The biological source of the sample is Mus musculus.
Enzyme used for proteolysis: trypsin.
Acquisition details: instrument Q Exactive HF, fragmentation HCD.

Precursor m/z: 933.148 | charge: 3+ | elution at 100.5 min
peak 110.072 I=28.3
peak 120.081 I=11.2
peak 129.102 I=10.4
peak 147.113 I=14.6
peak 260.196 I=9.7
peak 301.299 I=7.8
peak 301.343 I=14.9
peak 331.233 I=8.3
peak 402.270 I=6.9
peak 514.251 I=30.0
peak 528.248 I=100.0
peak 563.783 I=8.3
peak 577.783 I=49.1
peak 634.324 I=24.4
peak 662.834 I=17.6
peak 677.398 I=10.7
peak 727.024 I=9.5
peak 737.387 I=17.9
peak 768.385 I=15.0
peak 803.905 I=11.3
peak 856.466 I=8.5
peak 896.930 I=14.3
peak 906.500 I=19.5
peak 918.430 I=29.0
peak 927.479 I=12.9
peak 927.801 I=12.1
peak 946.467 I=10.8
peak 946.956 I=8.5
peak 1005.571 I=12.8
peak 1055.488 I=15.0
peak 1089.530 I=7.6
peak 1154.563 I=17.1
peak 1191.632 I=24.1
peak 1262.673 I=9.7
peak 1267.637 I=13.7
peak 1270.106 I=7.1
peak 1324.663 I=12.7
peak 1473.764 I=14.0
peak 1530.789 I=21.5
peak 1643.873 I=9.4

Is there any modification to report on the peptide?
No, nothing to report.

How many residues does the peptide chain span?
Residues: 27.

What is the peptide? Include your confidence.
DDERVVGFHVLGPNAGEVTQGFAAALK (prob. 0.99)

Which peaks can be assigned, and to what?
- 147.113: y(1)
- 260.196: y(2)
- 331.233: y(3)
- 402.270: y(4)
- 677.398: y(7)
- 906.500: y(9)
- 1005.571: y(10)
- 1191.632: y(12)
- 1262.673: y(13)
- 1473.764: y(15)
- 737.387: y(15)^2
- 1530.789: y(16)
- 1643.873: y(17)
- 856.466: y(25)^3
- 918.430: b(8)
- 1055.488: b(9)
- 528.248: b(9)^2
- 1154.563: b(10)
- 577.783: b(10)^2
- 1267.637: b(11)
- 634.324: b(11)^2
- 1324.663: b(12)
- 662.834: b(12)^2
- 768.385: b(14)^2
- 803.905: b(15)^2
- 896.930: b(17)^2
- 946.467: b(18)^2
- 1089.530: b(21)^2
- 129.102: y(1)-H2O
- 110.072: Imm-H
- 120.081: Imm-F